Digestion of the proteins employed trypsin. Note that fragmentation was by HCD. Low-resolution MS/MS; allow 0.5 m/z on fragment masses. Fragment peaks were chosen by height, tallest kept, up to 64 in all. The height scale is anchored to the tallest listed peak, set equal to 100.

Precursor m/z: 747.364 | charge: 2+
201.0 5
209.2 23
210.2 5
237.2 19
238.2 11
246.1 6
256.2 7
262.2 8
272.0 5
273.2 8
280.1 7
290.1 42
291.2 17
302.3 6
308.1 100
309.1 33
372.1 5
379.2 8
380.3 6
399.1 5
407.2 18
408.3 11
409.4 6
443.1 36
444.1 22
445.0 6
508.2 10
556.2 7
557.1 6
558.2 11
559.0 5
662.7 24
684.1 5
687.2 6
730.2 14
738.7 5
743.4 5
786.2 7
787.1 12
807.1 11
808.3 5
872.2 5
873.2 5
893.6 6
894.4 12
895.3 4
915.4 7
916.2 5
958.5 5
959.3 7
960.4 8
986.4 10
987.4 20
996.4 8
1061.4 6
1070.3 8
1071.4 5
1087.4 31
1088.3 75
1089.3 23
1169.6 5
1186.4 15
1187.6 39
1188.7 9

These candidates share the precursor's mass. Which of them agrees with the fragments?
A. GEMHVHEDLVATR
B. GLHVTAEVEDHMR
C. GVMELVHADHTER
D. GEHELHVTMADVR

B, peptide GLHVTAEVEDHMR. Matching the b and y ions to the spectrum gives 1 for A, 15 for B, 1 for C and 0 for D.

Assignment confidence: confident
What each peak is:
308.1	b3
290.1	b3-H2O or b6++
443.1	y3
1087.4	y9
662.7	y11++
407.2	b4
1186.4	y10
558.2	y4
508.2	b5
986.4	y8
379.2	a4
915.4	y7
280.1	a3
786.2	y6
687.2	y5
559.0	y4 isotope